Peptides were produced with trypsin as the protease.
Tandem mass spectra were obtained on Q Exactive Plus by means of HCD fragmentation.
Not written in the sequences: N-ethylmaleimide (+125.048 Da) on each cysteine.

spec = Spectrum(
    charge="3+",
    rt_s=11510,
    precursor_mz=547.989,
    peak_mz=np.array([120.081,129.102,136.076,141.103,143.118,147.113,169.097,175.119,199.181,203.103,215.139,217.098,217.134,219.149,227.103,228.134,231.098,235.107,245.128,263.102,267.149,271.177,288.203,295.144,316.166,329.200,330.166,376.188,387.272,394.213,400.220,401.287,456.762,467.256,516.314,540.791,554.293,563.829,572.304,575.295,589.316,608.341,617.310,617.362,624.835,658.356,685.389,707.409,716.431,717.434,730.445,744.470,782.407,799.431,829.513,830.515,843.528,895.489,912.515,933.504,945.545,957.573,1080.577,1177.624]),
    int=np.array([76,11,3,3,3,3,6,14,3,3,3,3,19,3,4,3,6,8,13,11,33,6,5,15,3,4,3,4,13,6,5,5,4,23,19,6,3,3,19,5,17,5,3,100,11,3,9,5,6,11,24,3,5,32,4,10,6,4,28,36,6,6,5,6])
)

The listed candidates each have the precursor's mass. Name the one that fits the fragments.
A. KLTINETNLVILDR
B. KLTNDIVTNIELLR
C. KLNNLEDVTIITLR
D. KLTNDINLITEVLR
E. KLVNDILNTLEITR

It is D, KLTNDINLITEVLR.

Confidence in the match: 99%
Explained peaks: 175.119 y(1) | 288.203 y(2) | 387.272 y(3) | 516.314 y(4) | 617.362 y(5) | 730.445 y(6) | 843.528 y(7) | 957.573 y(8) | 572.304 b(5) | 685.389 b(6) | 799.431 b(7) | 400.220 b(7)^2 | 912.515 b(8) | 456.762 b(8)^2 | 563.829 b(10)^2 | 271.177 y(2)-NH3 | 554.293 b(5)-H2O | 782.407 b(7)-NH3 | 895.489 b(8)-NH3 | 203.103 int(TE-CO) | 215.139 int(LT) | 228.134 int(IN) | 231.098 int(TE) | 330.166 int(TEV)